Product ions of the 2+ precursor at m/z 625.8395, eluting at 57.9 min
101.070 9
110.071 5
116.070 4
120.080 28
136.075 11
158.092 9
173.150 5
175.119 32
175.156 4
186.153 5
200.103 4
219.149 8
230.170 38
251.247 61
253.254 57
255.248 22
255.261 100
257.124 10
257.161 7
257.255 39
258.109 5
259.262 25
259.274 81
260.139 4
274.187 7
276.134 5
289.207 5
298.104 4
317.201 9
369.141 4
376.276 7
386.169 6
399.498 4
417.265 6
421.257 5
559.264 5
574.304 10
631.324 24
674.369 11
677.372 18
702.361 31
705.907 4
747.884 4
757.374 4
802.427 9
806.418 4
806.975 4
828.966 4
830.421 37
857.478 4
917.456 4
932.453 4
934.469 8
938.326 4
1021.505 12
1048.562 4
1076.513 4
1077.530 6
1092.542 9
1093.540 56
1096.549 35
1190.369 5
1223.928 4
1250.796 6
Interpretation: (tmt)-SQEGAQFVR
Estimated confidence: 99%
PTMs: a TMT 6/10/11-plex tag on the N-terminus; Elemental formula: C51[13C]4H88N15[15N]O17; Calculated monoisotopic mass: 1249.6618 Da; Mass error: +2.1 ppm; Intensity explained: 34%; Bond coverage: 8 of 8; Measured neutral mass: 1249.664 Da
Interpreted peaks: y1 +R at 175.12, y2 +V at 274.19, y3 +F at 421.26, y6 +GAQ at 677.37, y7 +E at 806.42, y8 +Q at 934.47, b1 +(tmt)-S at 317.20, b3 +QE at 574.30, b4 +G at 631.32, b5 +A at 702.36, b6 +Q at 830.42, y1-NH3 at 158.09, y2-NH3 at 257.16, y8-NH3 at 917.46, a1 at 289.21, a2 at 417.27, a5 at 674.37, a6 at 802.43, internal GAQ at 257.12, internal EGA at 258.11, internal QEGA at 386.17, Imm-Q at 101.07, Imm-F at 120.08, intact tag at 230.17

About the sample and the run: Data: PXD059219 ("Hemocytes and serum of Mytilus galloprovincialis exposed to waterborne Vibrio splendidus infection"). Organism of origin: Mytilus galloprovincialis. The digest was prepared with trypsin. Mass spectrometer: LTQ Orbitrap Elite.